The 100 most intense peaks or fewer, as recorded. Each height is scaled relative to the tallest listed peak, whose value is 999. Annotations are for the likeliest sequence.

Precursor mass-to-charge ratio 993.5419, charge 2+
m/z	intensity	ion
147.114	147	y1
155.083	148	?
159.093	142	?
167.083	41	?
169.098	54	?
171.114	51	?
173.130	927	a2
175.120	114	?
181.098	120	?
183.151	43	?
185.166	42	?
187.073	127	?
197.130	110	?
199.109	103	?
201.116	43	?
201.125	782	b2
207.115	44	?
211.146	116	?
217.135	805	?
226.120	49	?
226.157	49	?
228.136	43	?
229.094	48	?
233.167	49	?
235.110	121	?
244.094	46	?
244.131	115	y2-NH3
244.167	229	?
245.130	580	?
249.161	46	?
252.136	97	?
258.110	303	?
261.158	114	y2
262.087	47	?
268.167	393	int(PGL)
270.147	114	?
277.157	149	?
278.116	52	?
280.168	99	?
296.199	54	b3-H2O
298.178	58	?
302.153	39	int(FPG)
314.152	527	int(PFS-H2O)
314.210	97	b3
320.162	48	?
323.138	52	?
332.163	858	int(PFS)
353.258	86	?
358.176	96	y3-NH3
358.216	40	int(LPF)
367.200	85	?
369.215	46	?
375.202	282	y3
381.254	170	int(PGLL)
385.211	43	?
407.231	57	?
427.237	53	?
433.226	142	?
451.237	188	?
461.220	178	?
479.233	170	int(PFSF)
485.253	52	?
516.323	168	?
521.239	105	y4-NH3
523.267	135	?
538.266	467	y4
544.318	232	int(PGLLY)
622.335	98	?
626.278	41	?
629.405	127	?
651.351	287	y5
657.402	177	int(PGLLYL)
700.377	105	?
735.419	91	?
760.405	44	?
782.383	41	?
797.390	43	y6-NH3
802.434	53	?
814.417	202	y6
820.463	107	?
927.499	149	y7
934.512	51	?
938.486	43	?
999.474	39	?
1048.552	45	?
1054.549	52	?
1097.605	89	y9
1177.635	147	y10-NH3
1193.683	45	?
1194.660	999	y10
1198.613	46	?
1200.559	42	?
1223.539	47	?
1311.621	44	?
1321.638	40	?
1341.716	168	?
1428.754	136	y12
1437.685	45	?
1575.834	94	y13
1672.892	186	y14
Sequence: SILPFSFPGLLYLYNNK (99%)
Chemical formula: C98H144N20O24
Monoisotopic mass: 1985.0662 Da
Intensity explained: 54%
Backbone bonds with an ion: 13 of 16
Protein: Uncharacterized protein (PF3D7_0108300, Q8I259)

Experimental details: Sample organism: Plasmodium falciparum 3D7. Sample details: strain: 3D7; genotype: PfMed31 HA-tagged; treatment: bait: PfMed31-HA. Digestion enzyme: trypsin. The mass spectrometer was Q Exactive.